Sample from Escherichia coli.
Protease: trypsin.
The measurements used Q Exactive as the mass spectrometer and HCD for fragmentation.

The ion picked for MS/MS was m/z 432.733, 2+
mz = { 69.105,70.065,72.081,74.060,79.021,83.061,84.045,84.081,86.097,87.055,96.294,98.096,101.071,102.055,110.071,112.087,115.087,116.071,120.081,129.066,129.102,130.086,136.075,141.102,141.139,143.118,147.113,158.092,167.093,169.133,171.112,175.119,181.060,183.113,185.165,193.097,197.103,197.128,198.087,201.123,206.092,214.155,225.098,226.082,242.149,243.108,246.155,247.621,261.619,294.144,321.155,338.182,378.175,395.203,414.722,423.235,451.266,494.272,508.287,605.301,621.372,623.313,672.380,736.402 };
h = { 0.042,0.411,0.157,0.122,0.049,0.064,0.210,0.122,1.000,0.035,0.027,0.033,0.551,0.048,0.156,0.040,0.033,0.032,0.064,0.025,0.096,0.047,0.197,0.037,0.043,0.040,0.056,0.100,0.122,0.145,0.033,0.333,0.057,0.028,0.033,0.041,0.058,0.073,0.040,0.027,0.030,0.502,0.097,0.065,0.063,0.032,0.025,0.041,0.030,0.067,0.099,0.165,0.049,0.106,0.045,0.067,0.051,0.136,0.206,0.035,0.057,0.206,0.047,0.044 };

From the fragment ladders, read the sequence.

Precursor at m/z 432.733 and 2+, hence neutral mass 863.451 Da.

The y series is read from the C-terminus and starts from water plus a proton (19.018):
y1 175.119: +156.101 = R
y2 338.182: +163.063 = Y
y3 395.203: +57.021 = G
y4 494.272: +99.069 = V
y5 623.313: +129.041 = E
y6 736.402: +113.089 = L/I
From: last y ion; to: whole peptide (MH+); difference: 128.06 = A with the terminal +57.02

b ladder (N-terminus first), start = proton (1.007):
b1 129.066: +128.059 = A with the terminal +57.02
b2 242.149: +113.083 = L/I

The assignment is [+57.0215]-ALEVGYR, and calculation gives its mass as 863.450 Da. The ladders do not distinguish L from I.

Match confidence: high
Fragment ions:
86.097,immonium L/I
101.071,a1+
214.155,a2+
175.119,y1+
84.045,immonium E-H2O
623.313,y5+
136.075,immonium Y
338.182,y2+
72.081,immonium V
494.272,y4+
395.203,y3+
158.092,y1-NH3+
321.155,y2-NH3+
242.149,b2+
378.175,y3-NH3+
102.055,immonium E
736.402,y6+
112.087,immonium R-NH3
605.301,y5-H2O+
129.066,b1+